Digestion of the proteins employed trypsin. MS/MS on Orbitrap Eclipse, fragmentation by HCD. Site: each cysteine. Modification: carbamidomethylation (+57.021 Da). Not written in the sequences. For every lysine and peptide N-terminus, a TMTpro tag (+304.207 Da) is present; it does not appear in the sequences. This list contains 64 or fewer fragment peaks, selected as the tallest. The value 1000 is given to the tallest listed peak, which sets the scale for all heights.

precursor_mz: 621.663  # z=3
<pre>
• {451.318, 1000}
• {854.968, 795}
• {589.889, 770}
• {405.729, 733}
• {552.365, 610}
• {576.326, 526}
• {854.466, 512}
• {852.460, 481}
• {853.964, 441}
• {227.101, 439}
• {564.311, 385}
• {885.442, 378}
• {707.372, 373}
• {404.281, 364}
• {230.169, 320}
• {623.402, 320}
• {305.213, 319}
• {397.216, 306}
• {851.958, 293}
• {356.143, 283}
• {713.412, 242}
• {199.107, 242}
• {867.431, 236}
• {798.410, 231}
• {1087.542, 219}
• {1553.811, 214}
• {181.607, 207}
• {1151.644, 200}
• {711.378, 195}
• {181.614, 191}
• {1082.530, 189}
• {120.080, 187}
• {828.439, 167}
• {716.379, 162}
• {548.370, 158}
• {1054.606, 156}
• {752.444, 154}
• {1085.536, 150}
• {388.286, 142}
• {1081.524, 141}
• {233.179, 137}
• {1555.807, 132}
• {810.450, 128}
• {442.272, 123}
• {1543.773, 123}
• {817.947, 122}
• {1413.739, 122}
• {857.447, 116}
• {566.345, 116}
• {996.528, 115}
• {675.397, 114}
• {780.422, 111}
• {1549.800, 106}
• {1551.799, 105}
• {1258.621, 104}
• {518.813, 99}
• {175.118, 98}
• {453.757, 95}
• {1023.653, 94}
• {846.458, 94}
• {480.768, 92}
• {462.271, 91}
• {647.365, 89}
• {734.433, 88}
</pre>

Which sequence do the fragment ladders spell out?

The 3+ precursor ion, m/z 621.663, has neutral mass 1861.967 Da.

Reading from the C-terminal end, the y series starts at water plus a proton (19.018):
y1 451.318: +432.300 = K(+304.21)
y2 552.365: +101.047 = T
y3 623.402: +71.037 = A
y4 752.444: +129.042 = E
Whole peptide (MH+) minus the last y ion: 1110.53 = residues not identified by this step

b ladder as read from the N-terminus, with a proton (1.007) as the base:
b1 404.281: +403.274 = V with the terminal +304.21
b2 564.311: +160.030 = C(+57.02)
b3 711.378: +147.067 = F
b4 798.410: +87.032 = S
b5 885.442: +87.032 = S

Between the cleavages of b 885.442 and y 752.444, by the precursor mass: 226.10 = a gap that fits E + P (order open)

What the steps support is VCFSS[gap 226.10]EATK; they leave the rest open.

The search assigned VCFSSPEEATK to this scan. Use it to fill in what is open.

226.10 Da is PE, whose residues add up to 226.095.
Calculated mass 1861.974 Da; observed 1861.967 Da.

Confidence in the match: secure
Marked peaks:
m/z 451.32: y1
m/z 552.37: y2
m/z 564.31: b2
m/z 885.44: b5
m/z 404.28: b1
m/z 623.40: y3
m/z 305.21: tag ion
m/z 356.14: int(PEE)
m/z 867.43: b5-H2O
m/z 798.41: b4
m/z 711.38: b3
m/z 120.08: imm(F)
m/z 752.44: y4
m/z 857.45: a5
m/z 480.77: y6-H2O++
m/z 734.43: y4-H2O